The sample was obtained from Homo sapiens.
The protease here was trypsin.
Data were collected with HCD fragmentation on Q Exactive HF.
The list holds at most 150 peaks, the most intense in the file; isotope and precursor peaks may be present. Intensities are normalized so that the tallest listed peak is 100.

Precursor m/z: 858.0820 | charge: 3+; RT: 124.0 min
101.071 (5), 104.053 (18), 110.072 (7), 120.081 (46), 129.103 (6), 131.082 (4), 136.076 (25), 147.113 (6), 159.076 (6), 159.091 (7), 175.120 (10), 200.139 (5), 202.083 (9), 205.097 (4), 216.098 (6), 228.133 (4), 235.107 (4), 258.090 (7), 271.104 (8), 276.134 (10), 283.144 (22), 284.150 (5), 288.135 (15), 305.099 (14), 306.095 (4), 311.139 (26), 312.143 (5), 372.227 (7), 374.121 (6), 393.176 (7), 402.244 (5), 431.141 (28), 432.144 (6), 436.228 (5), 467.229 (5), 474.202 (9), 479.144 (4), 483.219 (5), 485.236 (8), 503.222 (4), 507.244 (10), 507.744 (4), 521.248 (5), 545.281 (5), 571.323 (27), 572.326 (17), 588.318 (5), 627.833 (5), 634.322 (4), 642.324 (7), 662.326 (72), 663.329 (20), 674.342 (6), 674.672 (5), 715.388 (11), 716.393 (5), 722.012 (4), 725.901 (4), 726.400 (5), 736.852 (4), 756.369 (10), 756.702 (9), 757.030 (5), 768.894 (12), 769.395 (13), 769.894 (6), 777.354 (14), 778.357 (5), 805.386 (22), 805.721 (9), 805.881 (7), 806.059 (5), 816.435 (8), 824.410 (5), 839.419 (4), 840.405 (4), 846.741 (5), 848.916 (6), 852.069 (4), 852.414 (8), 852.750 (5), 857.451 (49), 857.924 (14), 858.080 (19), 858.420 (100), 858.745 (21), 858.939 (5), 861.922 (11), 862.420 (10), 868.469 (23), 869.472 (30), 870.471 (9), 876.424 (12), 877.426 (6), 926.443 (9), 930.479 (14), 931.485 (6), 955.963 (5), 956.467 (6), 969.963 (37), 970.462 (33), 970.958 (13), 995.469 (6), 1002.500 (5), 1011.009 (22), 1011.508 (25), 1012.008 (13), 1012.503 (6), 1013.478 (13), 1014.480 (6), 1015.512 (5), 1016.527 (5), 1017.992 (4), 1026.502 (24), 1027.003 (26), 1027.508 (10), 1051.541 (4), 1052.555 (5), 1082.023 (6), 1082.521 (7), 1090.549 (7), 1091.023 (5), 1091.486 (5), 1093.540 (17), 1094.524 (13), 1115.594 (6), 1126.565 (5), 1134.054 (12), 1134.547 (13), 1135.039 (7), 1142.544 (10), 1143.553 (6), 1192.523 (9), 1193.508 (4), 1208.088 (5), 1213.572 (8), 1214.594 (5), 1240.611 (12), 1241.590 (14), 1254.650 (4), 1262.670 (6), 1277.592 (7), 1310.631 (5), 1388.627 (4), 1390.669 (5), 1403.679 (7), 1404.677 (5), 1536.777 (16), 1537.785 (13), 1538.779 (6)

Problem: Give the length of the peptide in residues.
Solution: 22 residues.

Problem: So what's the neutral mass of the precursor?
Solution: Taking the proton mass 1.00728 off the m/z and then multiplying by 3 gives 2571.224 Da.

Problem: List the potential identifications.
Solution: GTFSQLSELHCDKLHVDPENFR - firm

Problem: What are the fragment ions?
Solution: 101.071 Imm-Q, 110.072 Imm-H, 120.081 Imm-F, 131.082 a(2), 159.076 b(2), 175.120 y(1), 283.144 y(4)^2, 288.135 b(3)-H2O, 393.176 b(4), 436.228 y(3), 467.229 internal SELH, 503.222 b(5)-H2O, 507.244 y(8)^2, 507.744 y(8)^2 isotope, 627.833 y(10)^2, 634.322 b(6), 662.326 y(5), 663.329 y(5) isotope, 736.852 y(12)^2, 756.369 y(19)^3, 756.702 y(19)^3 isotope, 757.030 y(19)^3 2nd isotope, 777.354 y(6), 778.357 y(6) isotope, 805.386 y(13)^2, 805.881 y(13)^2 isotope, 840.405 b(15)-NH3^2, 848.916 b(15)^2, 852.069 parent-H2O^3, 852.414 parent-NH3^3, 852.750 parent-NH3^3 isotope, 858.080 parent^3, 861.922 y(14)^2, 862.420 y(14)^2 isotope, 876.424 y(7), 877.426 y(7) isotope, 926.443 y(15)^2, 955.963 b(17)^2, 956.467 b(17)^2 isotope, 969.963 y(16)^2, 970.462 y(16)^2 isotope, 970.958 y(16)^2 2nd isotope, 995.469 y(8)-H2O, 1013.478 y(8), 1014.480 y(8) isotope, 1017.992 y(17)-NH3^2, 1026.502 y(17)^2, 1027.003 y(17)^2 isotope, 1027.508 y(17)^2 2nd isotope, 1082.023 y(18)-NH3^2, 1082.521 y(18)-NH3^2 isotope, 1090.549 y(18)^2, 1126.565 y(9), 1134.054 y(19)^2, 1134.547 y(19)^2 isotope, 1135.039 y(19)^2 2nd isotope, 1254.650 y(10)